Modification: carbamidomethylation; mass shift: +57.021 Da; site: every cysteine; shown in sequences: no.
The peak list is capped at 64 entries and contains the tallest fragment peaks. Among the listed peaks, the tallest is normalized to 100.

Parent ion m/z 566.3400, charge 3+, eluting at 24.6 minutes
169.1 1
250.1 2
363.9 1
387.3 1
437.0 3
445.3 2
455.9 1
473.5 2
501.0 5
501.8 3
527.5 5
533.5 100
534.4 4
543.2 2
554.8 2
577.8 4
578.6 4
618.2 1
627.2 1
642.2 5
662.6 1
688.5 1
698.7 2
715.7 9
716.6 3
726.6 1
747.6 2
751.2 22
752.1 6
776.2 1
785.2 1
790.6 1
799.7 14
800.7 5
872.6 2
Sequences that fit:
1. VPAFKPGKALKDAVAGK (prob. 99%)
Modified residues: none | Molecular formula: C79H133N21O20 | Calculated monoisotopic mass: 1696.0036 Da | Matched intensity: 74% | Bonds covered: 8 of 16 | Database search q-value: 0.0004 | Protein's organism: Bacillus subtilis | Observed mass: 1695.998 Da | Residues the ladder does not order: P6-K8, A9-D12, A13-A15, G16-K17
Peak identities:
169.1 1 ?
250.1 2 ?
363.9 1 ?
387.3 1 ?
437.0 3 y9(2+)
445.3 2 y5
455.9 1 ?
473.5 2 ?
501.0 5 ?
501.8 3 ?
527.5 5 ?
533.5 100 y16(3+)
534.4 4 ?
543.2 2 ?
554.8 2 ?
577.8 4 y12(2+)
578.6 4 ?
618.2 1 ?
627.2 1 ?
642.2 5 y13(2+)
662.6 1 ?
688.5 1 ?
698.7 2 ?
715.7 9 y14(2+)
716.6 3 ?
726.6 1 ?
747.6 2 b15(2+)
751.2 22 y15(2+)
752.1 6 ?
776.2 1 ?
785.2 1 ?
790.6 1 ?
799.7 14 y16(2+)
800.7 5 ?
872.6 2 y9

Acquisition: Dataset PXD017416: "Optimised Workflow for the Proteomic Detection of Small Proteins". The sample under study is from Bacillus subtilis subsp. subtilis str. 168. Conditions of this sample: strain: 168 trp+; material: cells (intracellular proteins); extract: Arg-C digest; method: LTQ Orbitrap Elite, CID. Frag. method: CID. Fragments were measured at unit resolution, so match them within 0.5 m/z.